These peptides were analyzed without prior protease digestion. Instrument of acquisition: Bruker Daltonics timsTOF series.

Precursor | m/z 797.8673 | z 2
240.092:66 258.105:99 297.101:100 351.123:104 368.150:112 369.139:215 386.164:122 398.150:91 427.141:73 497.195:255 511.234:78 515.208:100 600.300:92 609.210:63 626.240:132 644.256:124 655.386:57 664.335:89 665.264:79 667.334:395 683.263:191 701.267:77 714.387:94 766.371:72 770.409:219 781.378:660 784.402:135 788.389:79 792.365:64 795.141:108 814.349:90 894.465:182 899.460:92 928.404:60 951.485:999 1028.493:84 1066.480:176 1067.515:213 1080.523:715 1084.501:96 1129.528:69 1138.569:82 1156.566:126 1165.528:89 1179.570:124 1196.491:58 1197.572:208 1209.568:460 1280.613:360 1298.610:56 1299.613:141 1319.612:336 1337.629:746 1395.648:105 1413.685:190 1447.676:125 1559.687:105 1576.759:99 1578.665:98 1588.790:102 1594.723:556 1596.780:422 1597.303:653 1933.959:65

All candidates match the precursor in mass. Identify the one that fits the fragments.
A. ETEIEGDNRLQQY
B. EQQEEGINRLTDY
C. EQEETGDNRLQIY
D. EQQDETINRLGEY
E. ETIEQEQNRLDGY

EQQEEGINRLTDY, candidate B. Matched b and y ions: 1 for A, 21 for B, 3 for C, 6 for D and 1 for E.

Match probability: 0.99
Explained peaks:
ion	m/z
b2-18	240.092
b2	258.105
y2	297.101
b3-18	368.150
b3-17	369.139
b3	386.164
y3	398.150
b4-18	497.195
y4	511.234
b4	515.208
b5-18	626.240
b5	644.256
y5	667.334
b6-18	683.263
b6	701.267
y6	781.378
b7	814.349
y7	894.465
b8	928.404
y8	951.485
b9-18	1066.480
y9	1080.523
b9	1084.501
b10-18	1179.570
b10	1197.572
y10	1209.568
b11-18	1280.613
b11	1298.610
y11-18	1319.612
y11	1337.629
b12-18	1395.648
b12	1413.685
y12-18	1447.676
precursor	1594.723